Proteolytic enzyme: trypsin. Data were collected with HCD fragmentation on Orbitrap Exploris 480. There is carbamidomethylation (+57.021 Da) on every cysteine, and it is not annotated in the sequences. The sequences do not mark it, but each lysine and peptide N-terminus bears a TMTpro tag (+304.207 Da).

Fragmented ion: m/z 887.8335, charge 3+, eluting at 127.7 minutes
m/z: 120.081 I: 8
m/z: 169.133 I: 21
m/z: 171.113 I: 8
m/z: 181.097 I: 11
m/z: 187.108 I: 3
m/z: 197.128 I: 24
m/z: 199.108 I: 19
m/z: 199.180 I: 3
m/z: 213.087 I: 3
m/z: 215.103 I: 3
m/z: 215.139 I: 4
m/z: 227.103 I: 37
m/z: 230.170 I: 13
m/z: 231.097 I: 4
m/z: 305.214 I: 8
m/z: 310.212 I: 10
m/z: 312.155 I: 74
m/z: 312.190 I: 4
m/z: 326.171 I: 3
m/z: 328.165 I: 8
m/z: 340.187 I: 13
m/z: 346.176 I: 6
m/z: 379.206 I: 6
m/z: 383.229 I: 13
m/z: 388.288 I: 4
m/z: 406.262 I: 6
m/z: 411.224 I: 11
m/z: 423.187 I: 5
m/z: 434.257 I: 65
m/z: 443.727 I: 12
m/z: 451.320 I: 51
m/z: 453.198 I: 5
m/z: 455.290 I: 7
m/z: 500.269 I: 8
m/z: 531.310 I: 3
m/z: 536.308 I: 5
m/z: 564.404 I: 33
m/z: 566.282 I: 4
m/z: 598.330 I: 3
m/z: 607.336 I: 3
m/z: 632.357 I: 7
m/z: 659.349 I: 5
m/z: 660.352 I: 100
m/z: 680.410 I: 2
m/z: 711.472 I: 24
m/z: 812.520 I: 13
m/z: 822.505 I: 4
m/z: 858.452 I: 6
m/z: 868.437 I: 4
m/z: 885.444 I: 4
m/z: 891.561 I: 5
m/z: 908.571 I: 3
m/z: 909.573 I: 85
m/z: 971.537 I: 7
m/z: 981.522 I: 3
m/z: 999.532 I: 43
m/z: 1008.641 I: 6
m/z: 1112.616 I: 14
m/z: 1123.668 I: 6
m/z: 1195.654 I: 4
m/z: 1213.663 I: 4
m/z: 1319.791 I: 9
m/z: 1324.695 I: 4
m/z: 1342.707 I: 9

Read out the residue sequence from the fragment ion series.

Neutral precursor mass: 2660.479 Da, from m/z 887.8335 at charge 3+.

For the y series, read from the C-terminus and start from water plus a proton (19.018):
y1 451.320: +432.302 = K(+304.21)
y2 564.404: +113.084 = L/I
y3 711.472: +147.068 = F
y4 812.520: +101.048 = T
y5 909.573: +97.053 = P
y6 1008.641: +99.068 = V
y7 1123.668: +115.027 = D
y9 1319.791: +196.123 = a gap consistent with P + V
Whole peptide (MH+) minus the last y ion: 1341.69 = a gap of unknown composition

The b ladder begins at 1.007 (a proton) and is read from the N-terminus:
b1 434.257: +433.250 = E with the terminal +304.21
b2 531.310: +97.053 = P
b3 660.352: +129.042 = E
b(n) 999.532: +339.180 = a gap of unknown composition
b(n) 1112.616: +113.084 = L/I
b(n) 1213.663: +101.047 = T
b(n) 1342.707: +129.044 = E

These singly charged ions give only part of the sequence: EPE(339.180 Da)LTE(196.123 Da)DVPTFLK. L stands for leucine or isoleucine, which have the same mass.

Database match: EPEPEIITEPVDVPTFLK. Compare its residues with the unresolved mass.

Gap 339.180 -> PEI (339.179)
Gap 196.123 -> PV (196.121)
Calculated mass 2660.481 Da; observed 2660.479 Da.

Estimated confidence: high, 99%
Marked peaks: 451.320 y_1 +K; 564.404 y_2 +L; 711.472 y_3 +F; 812.520 y_4 +T; 909.573 y_5 +P; 455.290 y_5²⁺; 1008.641 y_6 +V; 1123.668 y_7 +D; 1319.791 y_9 +PV; 434.257 b_1 +E; 531.310 b_2 +P; 660.352 b_3 +E; 999.532 b_6 +PEI; 1112.616 b_7 +I; 1213.663 b_8 +T; 1342.707 b_9 +E; 891.561 y_5-H2O; 868.437 b_5-H2O; 981.522 b_6-H2O; 1195.654 b_8-H2O; 1324.695 b_9-H2O; 406.262 a_1; 632.357 a_3; 971.537 a_6; 169.133 internal-PV-CO; 171.113 internal-PT-CO; 181.097 internal-PT-H2O; 187.108 internal-VD-CO; 197.128 internal-PV; 199.108 internal-PT; 213.087 internal-TE-H2O; 215.103 internal-VD; 215.139 internal-IT; 227.103 internal-PE; 231.097 internal-TE; 312.155 internal-PVD; 326.171 internal-EPV; 328.165 internal-PTF-H2O; 340.187 internal-PEI; 346.176 internal-PTF; 411.224 internal-PVDV; 453.198 internal-PEPE; 566.282 internal-PEPEI; 120.081 immonium F; 305.214 cleaved tag